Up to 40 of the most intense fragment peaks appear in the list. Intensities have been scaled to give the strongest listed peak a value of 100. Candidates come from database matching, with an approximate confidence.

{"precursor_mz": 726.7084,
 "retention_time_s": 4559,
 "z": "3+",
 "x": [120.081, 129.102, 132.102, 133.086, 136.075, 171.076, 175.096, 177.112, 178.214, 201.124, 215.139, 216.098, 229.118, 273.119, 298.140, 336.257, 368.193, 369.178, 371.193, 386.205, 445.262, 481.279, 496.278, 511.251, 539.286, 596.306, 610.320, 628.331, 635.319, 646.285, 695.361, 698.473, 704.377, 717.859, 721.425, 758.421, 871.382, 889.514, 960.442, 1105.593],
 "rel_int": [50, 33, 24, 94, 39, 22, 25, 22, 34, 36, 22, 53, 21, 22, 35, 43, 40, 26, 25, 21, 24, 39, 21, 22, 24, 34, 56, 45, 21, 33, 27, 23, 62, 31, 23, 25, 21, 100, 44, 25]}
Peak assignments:
| m/z | ion |
|---|---|
| 132.102 | y1 |
| 136.075 | immonium Y |
| 216.098 | b2 |
| 273.119 | b3 |
| 298.140 | int. PEA |
| 368.193 | b4-H2O |
| 369.178 | b4-NH3 |
| 386.205 | b4 |
| 445.262 | y8^2 |
| 646.285 | b7-NH3 |
| 721.425 | y6 |
| 889.514 | y8 |
| 960.442 | b10 |
| 1105.593 | y10 |
Top hit: NTGLGGYPEAITDPAYKGQIL
ID confidence: strong
Modified residues: none | Molecular formula: C98H152N24O32 | Mass error: +1.3 ppm | Cleavages seen: 8 of 20 | From protein: Carbamoyl-phosphate synthase [ammonia], mitochondrial (CPS1, P31327) | Precursor neutral mass: 2177.103 Da | Stretches of unproven order: N1-T2, G5-A10, T12-D13, P14-A15, Y16-I20

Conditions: The sample analysed here came from Homo sapiens. The sample: extract: HLA-I bound peptides (immunoprecipitation). These peptides were analyzed without prior protease digestion. Mass spectrometer Orbitrap Fusion Lumos, fragmentation HCD.